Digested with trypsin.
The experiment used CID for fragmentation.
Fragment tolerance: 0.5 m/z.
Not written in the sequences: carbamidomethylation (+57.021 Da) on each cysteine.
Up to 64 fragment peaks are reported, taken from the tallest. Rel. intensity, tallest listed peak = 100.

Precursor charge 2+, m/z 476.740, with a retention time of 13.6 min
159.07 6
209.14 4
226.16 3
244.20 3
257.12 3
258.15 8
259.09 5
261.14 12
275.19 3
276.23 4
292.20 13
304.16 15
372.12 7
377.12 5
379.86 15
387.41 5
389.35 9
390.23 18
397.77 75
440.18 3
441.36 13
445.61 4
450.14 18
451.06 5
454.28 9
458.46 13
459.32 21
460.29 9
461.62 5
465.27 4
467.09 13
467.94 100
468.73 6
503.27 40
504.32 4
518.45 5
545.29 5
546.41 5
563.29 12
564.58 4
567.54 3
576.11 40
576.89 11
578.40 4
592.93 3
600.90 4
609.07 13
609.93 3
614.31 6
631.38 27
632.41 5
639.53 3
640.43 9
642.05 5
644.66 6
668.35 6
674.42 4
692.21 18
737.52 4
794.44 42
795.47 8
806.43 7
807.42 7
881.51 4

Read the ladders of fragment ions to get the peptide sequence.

The uncharged mass of the precursor at m/z 476.740 (2+) is 951.465 Da.

Here is the y series, read from the C-terminus and starting from water plus a proton (19.018):
y2 261.14: +242.12 = possibly E + L/I, or K/Q + N (order not shown)
y3 390.23: +129.09 = E
y4 503.27: +113.04 = L/I
y5 631.38: +128.11 = K/Q
y6 794.44: +163.06 = Y
y7 881.51: +87.07 = S
Step from the last y ion to MH+: 70.96 = A

b series, N-terminal residue first, counted from a proton (1.007):
b2 159.07: +158.06 = possibly A + S, or G + T (order not shown)
b4 450.14: +291.07 = possibly C(+57.02) + M, or K/Q + Y (order not shown)
b5 563.29: +113.15 = L/I
b6 692.21: +128.92 = E
b7 806.43: +114.22 = N
From the last b ion to the whole peptide (MH+ - H2O): 128.03 = K/Q

Assigned peptide ASYQLENK, theoretical mass 951.466 Da. Telling L from I or K from Q takes more than these masses.

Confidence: 99%
Marked peaks:
261.14  y2+
390.23  y3+
503.27  y4+
631.38  y5+
794.44  y6+
397.77  y6++
881.51  y7+
441.36  y7++
159.07  b2+
450.14  b4+
563.29  b5+
692.21  b6+
806.43  b7+
244.20  y2-NH3+
372.12  y3-H2O+
614.31  y5-NH3+
304.16  b3-H2O+
545.29  b5-H2O+
467.94  p-H2O++
451.06  b4+ iso1
504.32  y4+ iso1
632.41  y5+ iso1
795.47  y6+ iso1